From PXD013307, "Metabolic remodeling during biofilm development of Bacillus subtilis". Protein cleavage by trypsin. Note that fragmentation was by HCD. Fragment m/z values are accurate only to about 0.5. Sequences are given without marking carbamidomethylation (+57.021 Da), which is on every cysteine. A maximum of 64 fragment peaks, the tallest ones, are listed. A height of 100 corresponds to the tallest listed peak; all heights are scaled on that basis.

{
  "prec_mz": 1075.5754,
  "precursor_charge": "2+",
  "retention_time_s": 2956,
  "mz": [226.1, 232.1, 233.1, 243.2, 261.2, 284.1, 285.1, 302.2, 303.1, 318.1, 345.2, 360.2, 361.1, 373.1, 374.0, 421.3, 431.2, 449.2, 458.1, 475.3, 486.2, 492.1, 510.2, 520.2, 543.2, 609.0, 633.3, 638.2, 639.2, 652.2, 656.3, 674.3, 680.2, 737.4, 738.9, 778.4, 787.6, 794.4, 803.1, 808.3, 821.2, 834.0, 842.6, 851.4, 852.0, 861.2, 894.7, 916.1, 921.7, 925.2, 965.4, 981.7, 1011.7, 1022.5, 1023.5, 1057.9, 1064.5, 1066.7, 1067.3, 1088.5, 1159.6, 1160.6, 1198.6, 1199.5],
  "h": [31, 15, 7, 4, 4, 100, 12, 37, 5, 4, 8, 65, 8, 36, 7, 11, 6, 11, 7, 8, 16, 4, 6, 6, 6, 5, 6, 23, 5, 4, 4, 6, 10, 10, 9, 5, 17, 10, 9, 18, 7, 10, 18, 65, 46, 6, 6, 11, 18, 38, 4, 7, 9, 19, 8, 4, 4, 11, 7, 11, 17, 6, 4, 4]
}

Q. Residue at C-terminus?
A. Residue: lysine (K).

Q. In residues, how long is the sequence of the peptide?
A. The peptide has 19 residues.

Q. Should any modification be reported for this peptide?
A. No modifications to list.

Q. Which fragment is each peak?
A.
360.2	y3+ +GRK
475.3	y4+ +D
638.2	y5+ +Y
737.4	y6+ +V
808.3	y7+ +A
921.7	y8+ +I
1022.5	y9+ +T
1159.6	y10+ +H
609.0	y11++ +G
738.9	y13++ +FI
851.4	y15++ +PQ
925.2	y16++ +F
981.7	y17++ +I
302.2	b3+ +STI
449.2	b4+ +F
674.3	b6+ +PQ
821.2	b7+ +F
458.1	y4-NH3+
1198.6	y11-H2O+
842.6	y15-H2O++
284.1	b3-H2O+
431.2	b4-H2O+
656.3	b6-H2O+
421.3	a4+
803.1	y14++ or b7-H2O+
1066.7	precursor-H2O++
361.1	y3+ M+1
639.2	y5+ M+1
1023.5	y9+ M+1
1160.6	y10+ M+1

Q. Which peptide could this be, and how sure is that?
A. STIFPQFIGHTIAVYDGRK, probability 99%

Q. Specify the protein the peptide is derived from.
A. Small ribosomal subunit protein uS19 (rpsS, P21476), residues 38 to 56.